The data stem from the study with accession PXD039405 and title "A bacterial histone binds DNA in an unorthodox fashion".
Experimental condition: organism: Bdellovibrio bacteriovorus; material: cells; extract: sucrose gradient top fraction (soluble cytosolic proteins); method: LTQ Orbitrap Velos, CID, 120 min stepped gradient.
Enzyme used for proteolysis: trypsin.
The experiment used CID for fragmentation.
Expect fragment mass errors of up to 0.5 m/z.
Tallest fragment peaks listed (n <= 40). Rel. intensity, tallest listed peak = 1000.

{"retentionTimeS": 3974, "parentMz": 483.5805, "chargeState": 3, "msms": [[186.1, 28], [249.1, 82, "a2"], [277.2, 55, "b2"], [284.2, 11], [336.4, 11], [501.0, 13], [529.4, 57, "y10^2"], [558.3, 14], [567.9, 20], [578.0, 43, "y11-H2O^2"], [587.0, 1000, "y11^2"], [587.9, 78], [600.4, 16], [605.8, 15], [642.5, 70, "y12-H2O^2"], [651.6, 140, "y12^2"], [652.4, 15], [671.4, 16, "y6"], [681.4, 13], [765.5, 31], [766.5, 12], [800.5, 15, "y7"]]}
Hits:
1. FEN[+0.9840]GSIEIKPGEK | 95%
PTMs: deamidation on N3 | Elemental formula: C64H101N15O23 | Theoretical neutral mass: 1447.7195 Da | Error: +0.1 ppm | Share of listed intensity explained: 84% | Backbone bonds with an ion: 5 of 12 | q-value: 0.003 | Source protein: Pyruvate kinase (B9G79_08650, A0A1Z3N867) | Protein positions: 80-92 | Precursor neutral mass: 1447.720 Da